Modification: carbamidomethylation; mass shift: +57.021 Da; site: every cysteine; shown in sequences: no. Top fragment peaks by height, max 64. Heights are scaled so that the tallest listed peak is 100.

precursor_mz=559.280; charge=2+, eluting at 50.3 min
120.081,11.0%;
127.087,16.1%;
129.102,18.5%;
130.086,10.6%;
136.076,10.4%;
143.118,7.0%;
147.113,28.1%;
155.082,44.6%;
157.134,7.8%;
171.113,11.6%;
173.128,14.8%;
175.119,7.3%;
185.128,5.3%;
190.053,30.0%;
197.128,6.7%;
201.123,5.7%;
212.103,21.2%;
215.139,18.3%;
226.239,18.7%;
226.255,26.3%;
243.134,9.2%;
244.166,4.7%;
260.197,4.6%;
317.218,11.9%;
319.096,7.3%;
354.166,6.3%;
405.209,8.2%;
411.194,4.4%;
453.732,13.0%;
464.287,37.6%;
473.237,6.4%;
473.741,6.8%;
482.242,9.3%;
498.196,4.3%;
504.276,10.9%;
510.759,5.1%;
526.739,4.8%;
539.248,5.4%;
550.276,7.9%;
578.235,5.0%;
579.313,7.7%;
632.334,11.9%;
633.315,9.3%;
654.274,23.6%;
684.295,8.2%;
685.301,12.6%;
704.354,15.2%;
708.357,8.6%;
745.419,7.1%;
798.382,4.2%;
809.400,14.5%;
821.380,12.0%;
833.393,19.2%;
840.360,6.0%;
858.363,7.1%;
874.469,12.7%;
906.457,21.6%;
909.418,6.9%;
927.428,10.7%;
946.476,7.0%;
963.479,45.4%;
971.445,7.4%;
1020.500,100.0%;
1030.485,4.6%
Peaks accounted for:
| m/z | ion |
|---|---|
| 1020.500 | y10 |
| 963.479 | y9 |
| 155.082 | b2 |
| 464.287 | y4 |
| 147.113 | y1 |
| 654.274 | b7 |
| 906.457 | y8 |
| 212.103 | b3 |
| 129.102 | y1-H2O |
| 127.087 | a2 |
| 809.400 | y7 |
| 453.732 | y8²⁺ |
| 317.218 | y3 |
| 171.113 | GI internal |
| 120.081 | imm. F |
| 130.086 | y1-NH3 |
| 482.242 | y9²⁺ |
| 708.357 | y6 |
| 405.209 | y7²⁺ |
| 550.276 | precursor-H2O²⁺ |
| 579.313 | y5 |
| 971.445 | b10 |
| 858.363 | b9 |
| 143.118 | GI-CO internal |
| 473.741 | y9-H2O²⁺ M+1 |
| 473.237 | y9-H2O²⁺ |
| 840.360 | b9-H2O |
| 539.248 | b6 |
| 510.759 | y10²⁺ |
| 260.197 | y2 |
Top candidate: PGGPTEDFGIK [high]
Calculated monoisotopic mass: 1116.5451 Da
Measured neutral mass: 1116.545 Da
Cleavage: one end was not made by the enzyme
Residues the ladder does not order: none

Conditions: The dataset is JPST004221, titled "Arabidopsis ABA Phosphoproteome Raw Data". Sample from Arabidopsis thaliana. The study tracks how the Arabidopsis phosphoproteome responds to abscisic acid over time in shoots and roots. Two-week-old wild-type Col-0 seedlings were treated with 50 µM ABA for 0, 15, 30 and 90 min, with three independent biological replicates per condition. Experimental condition: strain: Col-0; genotype: wild type; material: shoot; treatment: abscisic acid (ABA); dose: 50 µM; time: 90 min; extract: phosphopeptide enrichment (HAMMOC). The proteins were cleaved with trypsin. Spectra from Q Exactive, fragmentation method HCD.